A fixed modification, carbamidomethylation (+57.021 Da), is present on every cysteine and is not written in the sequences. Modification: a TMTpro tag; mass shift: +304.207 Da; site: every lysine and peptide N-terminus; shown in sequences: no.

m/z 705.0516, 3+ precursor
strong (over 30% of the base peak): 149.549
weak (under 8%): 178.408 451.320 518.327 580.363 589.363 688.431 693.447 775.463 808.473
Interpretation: NVAVSSGSGQNDLEK
How sure: 99%
Competing matches: none in contention
Chemical formula: C76[13C]14H151N21[15N]4O32
Precursor error: +1.0 ppm
Share of listed intensity explained: 15%
Cleavages seen: 8 of 14
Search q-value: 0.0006
Protein match: GMP reductase 1 (GMPR, P36959)
Residues: 98-112
Residues whose order the peaks leave open: N1-V2, S6-N11
Ions assigned: 451.320 = y1 | 518.327 = b2 | 580.363 = y2 | 589.363 = b3 | 688.431 = b4 | 693.447 = y3 | 775.463 = b5 | 808.473 = y4

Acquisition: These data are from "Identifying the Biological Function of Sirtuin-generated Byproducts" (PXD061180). Species of origin: Homo sapiens. The proteins underwent trypsin digestion. Measured on Orbitrap Fusion Lumos (HCD).